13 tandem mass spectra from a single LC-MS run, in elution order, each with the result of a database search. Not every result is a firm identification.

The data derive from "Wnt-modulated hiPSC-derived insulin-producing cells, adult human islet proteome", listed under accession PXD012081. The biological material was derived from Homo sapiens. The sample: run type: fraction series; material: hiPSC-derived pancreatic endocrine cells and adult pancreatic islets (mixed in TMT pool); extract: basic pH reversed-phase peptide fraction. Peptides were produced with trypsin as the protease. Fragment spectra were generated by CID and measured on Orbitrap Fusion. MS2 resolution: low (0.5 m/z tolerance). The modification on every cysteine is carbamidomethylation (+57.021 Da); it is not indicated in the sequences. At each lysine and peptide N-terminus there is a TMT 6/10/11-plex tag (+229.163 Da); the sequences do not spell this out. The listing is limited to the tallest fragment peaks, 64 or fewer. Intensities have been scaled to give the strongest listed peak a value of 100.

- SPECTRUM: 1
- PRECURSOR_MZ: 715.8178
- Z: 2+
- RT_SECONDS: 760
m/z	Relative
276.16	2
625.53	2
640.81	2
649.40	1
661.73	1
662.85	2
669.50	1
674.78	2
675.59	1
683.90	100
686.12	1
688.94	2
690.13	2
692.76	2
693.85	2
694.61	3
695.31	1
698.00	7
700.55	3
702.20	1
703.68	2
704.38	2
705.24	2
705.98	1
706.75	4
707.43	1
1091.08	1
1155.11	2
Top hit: GM(ox)ETCAMETR (30%); else GMETCAM(ox)ETR (30%)
These differ only in where the modification sits.
Assigned peaks (top candidate):
prec-H2O^2: 706.75

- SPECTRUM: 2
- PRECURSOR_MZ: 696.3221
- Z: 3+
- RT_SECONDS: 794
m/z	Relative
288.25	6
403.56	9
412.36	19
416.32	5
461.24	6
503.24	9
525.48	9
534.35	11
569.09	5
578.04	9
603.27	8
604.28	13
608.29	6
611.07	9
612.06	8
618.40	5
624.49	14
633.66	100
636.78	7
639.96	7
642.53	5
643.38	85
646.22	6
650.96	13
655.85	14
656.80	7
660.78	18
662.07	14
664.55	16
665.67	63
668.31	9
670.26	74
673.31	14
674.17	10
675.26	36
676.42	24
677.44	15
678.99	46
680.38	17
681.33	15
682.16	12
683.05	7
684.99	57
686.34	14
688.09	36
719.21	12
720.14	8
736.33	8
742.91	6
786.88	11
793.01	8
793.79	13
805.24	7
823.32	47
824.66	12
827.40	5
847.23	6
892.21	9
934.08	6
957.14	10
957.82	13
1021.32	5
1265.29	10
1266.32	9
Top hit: not identified

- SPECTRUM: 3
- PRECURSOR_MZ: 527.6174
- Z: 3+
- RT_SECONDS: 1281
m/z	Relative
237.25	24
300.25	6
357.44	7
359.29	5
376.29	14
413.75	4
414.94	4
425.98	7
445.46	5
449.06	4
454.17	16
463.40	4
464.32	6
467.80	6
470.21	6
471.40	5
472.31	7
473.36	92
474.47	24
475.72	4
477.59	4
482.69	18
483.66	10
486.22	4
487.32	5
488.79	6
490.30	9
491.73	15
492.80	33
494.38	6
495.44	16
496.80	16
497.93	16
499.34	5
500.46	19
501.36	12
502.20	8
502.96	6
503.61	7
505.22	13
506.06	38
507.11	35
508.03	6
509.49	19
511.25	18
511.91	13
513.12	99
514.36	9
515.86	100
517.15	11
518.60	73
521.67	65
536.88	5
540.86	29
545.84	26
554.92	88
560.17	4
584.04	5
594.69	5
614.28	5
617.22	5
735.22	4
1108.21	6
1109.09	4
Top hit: TGLSM(ox)DGGGSPK (99%)
Theoretical neutral mass: 1579.8282 Da
Protein match: Sodium/potassium-transporting ATPase subunit gamma (FXYD2, P54710)
Residues: 2-13
Organism: Homo sapiens
Order taken from the database: T1-L3, S4-G7
Assigned peaks:
y2^2: 237.25
y1-NH3: 359.29
y1: 376.29
b7^2: 454.17
y2: 473.36
y2 13C: 474.47
b8^2: 482.69
b9^2: 511.25
prec-H2O^3: 521.67
y9^2: 540.86
b10-H2O^2: 545.84
b10^2: 554.92

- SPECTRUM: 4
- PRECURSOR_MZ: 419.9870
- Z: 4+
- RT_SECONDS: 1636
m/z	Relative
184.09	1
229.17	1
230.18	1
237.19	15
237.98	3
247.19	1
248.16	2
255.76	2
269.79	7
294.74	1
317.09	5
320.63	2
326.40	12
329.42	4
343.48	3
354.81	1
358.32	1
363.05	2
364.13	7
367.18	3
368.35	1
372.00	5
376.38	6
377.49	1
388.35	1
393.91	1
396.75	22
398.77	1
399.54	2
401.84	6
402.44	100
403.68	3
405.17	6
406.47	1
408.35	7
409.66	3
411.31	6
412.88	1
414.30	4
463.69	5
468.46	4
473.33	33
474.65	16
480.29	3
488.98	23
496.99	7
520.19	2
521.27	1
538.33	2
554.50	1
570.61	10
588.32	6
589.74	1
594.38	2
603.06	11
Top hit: HGNFGPHLDPK (99%)
Theoretical neutral mass: 1675.9200 Da
Protein match: Sex comb on midleg-like protein 2 (SCML2, Q9UQR0)
Residues: 364-374
Organism: Homo sapiens
Order taken from the database: G2-N3, P6-H7
Assigned peaks:
y2^2: 237.19
b7^3: 326.40
b1: 367.18
b1 13C: 368.35
y1: 376.38
y1 13C: 377.49
b9^3: 402.44
y6^2: 468.46
y2: 473.33
b7^2: 488.98
y7^2: 496.99
y8^2: 570.61
y3: 588.32
b9^2: 603.06

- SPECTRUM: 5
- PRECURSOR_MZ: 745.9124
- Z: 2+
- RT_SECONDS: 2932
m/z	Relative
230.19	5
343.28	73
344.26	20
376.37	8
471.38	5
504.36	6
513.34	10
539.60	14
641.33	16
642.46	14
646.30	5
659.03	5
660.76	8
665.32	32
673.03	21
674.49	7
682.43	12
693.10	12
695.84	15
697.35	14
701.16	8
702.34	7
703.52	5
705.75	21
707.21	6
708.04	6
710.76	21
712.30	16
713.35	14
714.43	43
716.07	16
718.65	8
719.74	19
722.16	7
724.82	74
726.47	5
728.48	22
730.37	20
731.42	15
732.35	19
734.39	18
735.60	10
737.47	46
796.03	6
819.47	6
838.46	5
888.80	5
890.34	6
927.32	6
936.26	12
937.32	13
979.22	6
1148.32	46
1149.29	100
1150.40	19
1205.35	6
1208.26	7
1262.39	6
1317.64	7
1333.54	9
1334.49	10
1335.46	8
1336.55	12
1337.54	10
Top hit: no reliable match

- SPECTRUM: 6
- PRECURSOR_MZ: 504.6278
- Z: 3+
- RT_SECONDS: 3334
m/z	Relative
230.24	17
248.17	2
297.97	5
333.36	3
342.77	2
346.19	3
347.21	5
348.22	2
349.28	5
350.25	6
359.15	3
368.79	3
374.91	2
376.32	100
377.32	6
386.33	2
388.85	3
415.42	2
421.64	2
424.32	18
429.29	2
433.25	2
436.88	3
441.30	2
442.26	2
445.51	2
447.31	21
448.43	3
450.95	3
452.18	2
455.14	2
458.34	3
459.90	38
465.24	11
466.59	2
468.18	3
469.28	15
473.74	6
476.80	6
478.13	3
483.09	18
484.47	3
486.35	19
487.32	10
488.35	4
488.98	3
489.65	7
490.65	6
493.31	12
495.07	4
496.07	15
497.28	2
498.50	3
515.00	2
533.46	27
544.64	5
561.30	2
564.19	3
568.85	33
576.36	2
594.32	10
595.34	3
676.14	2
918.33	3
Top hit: VQM(ox)TAAAFAK (99%)
Theoretical neutral mass: 1510.8583 Da
Order taken from the database: V1-A5
Assigned peaks:
y5^2: 368.79
y1: 376.32
y1 13C: 377.32
b6^2: 424.32
y2: 447.31
y2 13C: 448.43
b7^2: 459.90
b8^2: 533.46
b9^2: 568.85
y3: 594.32
y3 13C: 595.34

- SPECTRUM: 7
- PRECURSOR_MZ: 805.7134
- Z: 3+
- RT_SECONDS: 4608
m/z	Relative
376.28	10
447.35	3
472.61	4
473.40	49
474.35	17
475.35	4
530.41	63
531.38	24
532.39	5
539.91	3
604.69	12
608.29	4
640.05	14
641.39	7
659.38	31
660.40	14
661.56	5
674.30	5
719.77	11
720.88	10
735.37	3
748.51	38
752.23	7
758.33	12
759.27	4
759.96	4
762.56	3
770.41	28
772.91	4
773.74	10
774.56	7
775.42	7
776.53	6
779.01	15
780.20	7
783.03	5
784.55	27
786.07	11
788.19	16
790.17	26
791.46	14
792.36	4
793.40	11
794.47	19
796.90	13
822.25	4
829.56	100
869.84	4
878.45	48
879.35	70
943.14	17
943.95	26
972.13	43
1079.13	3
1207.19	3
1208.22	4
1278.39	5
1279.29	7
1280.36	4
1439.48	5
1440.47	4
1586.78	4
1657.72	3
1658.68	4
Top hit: unidentified

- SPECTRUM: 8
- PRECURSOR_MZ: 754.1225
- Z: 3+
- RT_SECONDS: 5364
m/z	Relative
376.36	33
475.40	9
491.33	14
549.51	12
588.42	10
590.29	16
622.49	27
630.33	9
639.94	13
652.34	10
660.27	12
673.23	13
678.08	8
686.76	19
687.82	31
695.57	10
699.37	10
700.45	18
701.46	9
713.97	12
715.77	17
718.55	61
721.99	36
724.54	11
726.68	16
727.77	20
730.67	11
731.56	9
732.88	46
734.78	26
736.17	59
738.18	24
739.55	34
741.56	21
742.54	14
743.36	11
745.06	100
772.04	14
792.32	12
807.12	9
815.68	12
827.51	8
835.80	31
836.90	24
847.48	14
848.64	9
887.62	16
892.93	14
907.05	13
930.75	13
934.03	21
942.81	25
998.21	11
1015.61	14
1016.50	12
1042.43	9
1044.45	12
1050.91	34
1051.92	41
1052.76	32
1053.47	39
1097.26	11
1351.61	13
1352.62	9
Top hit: no confident match

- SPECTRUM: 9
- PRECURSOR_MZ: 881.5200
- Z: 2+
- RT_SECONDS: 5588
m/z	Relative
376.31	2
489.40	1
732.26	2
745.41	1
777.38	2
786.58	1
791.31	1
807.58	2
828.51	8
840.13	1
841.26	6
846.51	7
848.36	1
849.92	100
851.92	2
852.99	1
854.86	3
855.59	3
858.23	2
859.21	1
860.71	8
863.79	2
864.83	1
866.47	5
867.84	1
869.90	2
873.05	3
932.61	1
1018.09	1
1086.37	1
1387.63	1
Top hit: AQM(ox)TNILQQIK (90%)
Theoretical neutral mass: 1761.0224 Da
Protein match: RING finger protein 214 (RNF214, Q8ND24)
Residues: 572-582
Organism: Homo sapiens
Order taken from the database: A1-I10
Assigned peaks:
y1: 376.31

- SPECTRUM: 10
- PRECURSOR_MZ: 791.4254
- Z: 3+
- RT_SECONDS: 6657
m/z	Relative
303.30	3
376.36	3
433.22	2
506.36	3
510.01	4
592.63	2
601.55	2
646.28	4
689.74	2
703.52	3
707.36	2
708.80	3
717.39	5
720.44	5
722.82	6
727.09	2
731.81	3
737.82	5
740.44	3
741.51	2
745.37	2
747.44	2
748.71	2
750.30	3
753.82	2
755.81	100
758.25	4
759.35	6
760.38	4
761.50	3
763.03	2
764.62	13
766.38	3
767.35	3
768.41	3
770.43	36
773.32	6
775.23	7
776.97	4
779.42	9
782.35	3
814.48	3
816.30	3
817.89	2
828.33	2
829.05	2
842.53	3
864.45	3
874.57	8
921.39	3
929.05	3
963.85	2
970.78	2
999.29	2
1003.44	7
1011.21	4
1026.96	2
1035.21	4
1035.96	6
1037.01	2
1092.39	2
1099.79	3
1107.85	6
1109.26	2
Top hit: LYPNM(ox)TAVLLHNTQLDQR (90%)
Theoretical neutral mass: 2371.2521 Da
Protein match: Polyribonucleotide nucleotidyltransferase 1, mitochondrial (PNPT1, Q8TCS8)
Residues: 698-715
Organism: Homo sapiens
Order taken from the database: L1-N4, T6-H11, N12-D16, Q17-R18
Assigned peaks:
y2: 303.30
b4: 717.39
b5: 864.45
y7: 874.57

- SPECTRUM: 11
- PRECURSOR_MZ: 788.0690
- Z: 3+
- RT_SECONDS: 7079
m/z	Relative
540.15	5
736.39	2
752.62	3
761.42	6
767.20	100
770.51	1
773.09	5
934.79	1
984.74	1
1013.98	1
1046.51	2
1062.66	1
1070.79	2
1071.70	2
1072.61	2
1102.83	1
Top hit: TVM(ox)YTAVGSEWRPFGYPR (60%)
Assigned peaks:
y8^2: 540.15
y6: 736.39
y13-H2O^2: 752.62
y13^2: 761.42

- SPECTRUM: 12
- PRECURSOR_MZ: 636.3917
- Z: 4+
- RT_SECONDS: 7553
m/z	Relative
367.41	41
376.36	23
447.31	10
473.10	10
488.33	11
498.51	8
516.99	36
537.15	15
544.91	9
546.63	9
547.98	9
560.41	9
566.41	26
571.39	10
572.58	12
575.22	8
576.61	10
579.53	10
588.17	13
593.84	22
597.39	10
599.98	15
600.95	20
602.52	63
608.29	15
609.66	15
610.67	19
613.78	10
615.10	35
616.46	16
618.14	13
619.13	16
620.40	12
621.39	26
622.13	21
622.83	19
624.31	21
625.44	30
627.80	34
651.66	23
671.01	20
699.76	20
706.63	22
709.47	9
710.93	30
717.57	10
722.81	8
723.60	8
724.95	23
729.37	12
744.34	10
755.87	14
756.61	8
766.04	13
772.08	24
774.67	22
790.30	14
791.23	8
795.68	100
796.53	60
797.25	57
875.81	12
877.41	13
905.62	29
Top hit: STKQEVAVFVFDKK (99%)
Theoretical neutral mass: 2541.5342 Da
Protein match: SCY1-like protein 2 (SCYL2, Q6P3W7)
Residues: 56-69
Organism: Homo sapiens
Order taken from the database: S1-E5, F11-D12
Assigned peaks:
y2^2: 367.41
y1: 376.36
b5^2: 516.99
b8^2: 651.66
y7^2: 671.01
y8^2: 706.63
b9^2: 724.95
y9^2: 755.87
b10^2: 774.67
b12^2: 905.62

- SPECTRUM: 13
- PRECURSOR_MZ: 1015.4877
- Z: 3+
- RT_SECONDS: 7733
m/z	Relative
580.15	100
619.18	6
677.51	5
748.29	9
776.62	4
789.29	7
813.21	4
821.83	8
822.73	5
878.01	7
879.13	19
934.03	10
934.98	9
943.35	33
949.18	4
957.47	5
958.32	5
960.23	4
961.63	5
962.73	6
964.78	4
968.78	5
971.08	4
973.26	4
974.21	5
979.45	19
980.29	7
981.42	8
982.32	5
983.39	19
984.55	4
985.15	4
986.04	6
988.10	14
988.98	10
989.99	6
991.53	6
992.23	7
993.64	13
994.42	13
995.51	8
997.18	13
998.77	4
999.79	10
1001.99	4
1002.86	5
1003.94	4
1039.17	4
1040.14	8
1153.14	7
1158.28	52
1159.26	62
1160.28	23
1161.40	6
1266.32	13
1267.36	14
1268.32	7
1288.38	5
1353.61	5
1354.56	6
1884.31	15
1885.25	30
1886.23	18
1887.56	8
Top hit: no reliable match